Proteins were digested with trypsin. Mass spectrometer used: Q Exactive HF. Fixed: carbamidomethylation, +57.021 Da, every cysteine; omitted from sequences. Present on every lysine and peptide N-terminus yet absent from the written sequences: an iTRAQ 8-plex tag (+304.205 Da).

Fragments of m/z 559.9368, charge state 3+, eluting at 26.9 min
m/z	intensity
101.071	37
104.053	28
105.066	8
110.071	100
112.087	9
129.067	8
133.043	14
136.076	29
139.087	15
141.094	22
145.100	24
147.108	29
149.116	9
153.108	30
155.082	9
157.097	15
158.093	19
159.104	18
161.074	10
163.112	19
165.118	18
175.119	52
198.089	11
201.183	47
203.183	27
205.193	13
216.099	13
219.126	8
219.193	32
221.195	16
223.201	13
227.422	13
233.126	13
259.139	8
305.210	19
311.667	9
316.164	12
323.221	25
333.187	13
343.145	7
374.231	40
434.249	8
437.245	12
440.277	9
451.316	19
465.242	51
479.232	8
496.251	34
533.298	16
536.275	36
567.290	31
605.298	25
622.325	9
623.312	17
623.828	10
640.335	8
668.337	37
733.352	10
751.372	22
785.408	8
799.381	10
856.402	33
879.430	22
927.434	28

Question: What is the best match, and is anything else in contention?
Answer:
- CASQAGMTAYGTR	confident, 99%

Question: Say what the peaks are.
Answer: y(1) at 175.119 | b(1) at 465.242 | y(6) at 668.337 | Imm-Q at 101.071 | b(2) at 536.275 | y(4) at 496.251 | y(8) at 856.402 | y(5) at 567.290 | Imm-Y at 136.076 | Imm-M at 104.053 | y(9) at 927.434 | b(3)-H2O at 605.298 | b(6) at 879.430 | b(4) at 751.372 | y(1)-NH3 at 158.093 | whole tag at 305.210 | b(3) at 623.312 | Imm-C(cam) at 133.043 | y(3) at 333.187 | internal SQ at 216.099 | a(1) at 437.245 | y(3)-NH3 at 316.164 | internal SQ-H2O at 198.089 | b(4)-H2O at 733.352 | y(7) at 799.381 | Imm-R-NH3 at 112.087 | y(2)-NH3 at 259.139 | internal AG at 129.067